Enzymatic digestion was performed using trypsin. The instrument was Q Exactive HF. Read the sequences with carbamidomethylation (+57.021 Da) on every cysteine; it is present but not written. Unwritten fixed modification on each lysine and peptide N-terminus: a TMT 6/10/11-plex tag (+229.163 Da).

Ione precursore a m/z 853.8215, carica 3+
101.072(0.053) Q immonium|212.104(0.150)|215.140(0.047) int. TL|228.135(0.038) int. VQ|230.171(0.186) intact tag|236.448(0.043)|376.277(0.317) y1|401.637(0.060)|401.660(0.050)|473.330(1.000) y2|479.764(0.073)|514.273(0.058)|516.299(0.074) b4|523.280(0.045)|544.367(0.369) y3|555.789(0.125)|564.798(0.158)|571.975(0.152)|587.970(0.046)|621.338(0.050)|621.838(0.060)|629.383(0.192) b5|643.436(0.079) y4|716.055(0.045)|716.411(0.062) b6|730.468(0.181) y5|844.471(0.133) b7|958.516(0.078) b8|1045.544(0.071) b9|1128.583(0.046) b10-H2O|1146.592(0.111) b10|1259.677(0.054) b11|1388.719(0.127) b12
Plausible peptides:
  GTAGLSQNSTLEVQTLSVAPK (confidence 0.99)
Molecular formula: C105[13C]8H193N27[15N]2O37
Calculated monoisotopic mass: 2558.4321 Da
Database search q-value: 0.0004
Observed mass: 2558.443 Da